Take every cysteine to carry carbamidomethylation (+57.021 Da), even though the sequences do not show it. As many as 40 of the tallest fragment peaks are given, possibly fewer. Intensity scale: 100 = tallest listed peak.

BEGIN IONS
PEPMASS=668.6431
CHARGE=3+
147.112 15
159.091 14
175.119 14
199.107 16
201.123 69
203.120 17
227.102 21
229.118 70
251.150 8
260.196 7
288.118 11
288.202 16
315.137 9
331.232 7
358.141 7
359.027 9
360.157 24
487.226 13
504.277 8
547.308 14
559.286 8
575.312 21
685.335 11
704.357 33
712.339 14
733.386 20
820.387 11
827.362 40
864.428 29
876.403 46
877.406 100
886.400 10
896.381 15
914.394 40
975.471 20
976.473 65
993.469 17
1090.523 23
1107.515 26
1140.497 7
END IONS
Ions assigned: y1 (147.112) | y2 (260.196) | y3 (331.232) | y5 (547.308) | y6 (733.386) | y7 (864.428) | y8 (993.469) | y9 (1090.523) | b4 (487.226) | b7 (712.339) | b8 (827.362) | b9 (914.394) | b11 (1140.497) | b9-H2O (896.381) | a9 (886.400) | internal SEA (288.118) | internal PEM (358.141) | immonium W (159.091)
Shortlist: {"DNTRPGAN(deam)SPEMWSEAIK": "98%"}
Modified residues: deamidation on N8
Elemental formula: C84H130N24O31S
Monoisotopic mass: 2002.9055 Da
Mass error: +1.0 ppm
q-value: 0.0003
Protein match: ATP-dependent RNA helicase DDX1 (Ddx1, Q641Y8)
Taxon: Rattus norvegicus
Neutral mass: 2002.907 Da
Order not fixed by the main ion series: D1-R4, P5-A7, S14-E15

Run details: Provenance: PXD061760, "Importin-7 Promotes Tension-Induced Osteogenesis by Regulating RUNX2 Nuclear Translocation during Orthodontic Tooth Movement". Sample: Rattus norvegicus. Experimental condition: material: bone marrow mesenchymal stem cells (lysate); pull-down: IgG control; extract: immunoprecipitate. Proteins were cut into peptides with trypsin. Spectra were acquired on Q Exactive. Note that fragments of known charge are reported as if singly charged.